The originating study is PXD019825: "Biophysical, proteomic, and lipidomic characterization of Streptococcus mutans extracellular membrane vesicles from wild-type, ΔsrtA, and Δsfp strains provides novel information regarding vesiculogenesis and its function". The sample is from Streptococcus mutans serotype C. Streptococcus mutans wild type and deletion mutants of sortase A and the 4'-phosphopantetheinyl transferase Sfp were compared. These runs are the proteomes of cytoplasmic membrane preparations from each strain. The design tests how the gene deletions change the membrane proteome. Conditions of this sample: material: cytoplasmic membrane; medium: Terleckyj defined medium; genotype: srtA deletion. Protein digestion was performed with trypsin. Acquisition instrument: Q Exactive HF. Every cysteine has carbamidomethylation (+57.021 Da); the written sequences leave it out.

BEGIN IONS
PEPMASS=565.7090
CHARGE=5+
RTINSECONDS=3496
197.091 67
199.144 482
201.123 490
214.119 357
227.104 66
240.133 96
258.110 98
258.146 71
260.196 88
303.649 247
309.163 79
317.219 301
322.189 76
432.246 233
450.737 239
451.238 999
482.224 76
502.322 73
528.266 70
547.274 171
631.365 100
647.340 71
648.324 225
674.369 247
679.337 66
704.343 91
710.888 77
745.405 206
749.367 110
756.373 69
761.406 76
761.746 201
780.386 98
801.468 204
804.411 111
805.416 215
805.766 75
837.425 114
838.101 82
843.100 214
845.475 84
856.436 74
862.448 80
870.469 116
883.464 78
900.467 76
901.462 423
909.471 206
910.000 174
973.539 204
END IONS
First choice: VVVNMGAAHKNQAYRPLLLTTDN[+0.9840]GIK (90%)
Modifications: deamidation on N23 | Elemental formula: C124H206N36O37S | Explained intensity: 40% | Cleavages seen: 11 of 25 | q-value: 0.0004 | Observed mass: 2823.509 Da | Residues the ladder does not order: N4-M5, G6-H9, K10-L18, I25-K26
Peak assignments:
| m/z | ion |
|---|---|
| 260.196 | y2 |
| 317.219 | y3 |
| 432.246 | y4 |
| 547.274 | y5 |
| 648.324 | y6 |
| 749.367 | y7 |
| 862.448 | y8 |
| 973.539 | y17++ |
| 761.406 | y21+++ |
| 843.100 | y23+++ |
| 199.144 | b2 |
| 451.238 | AHKN internal |
| 761.746 | y21+++ isotope |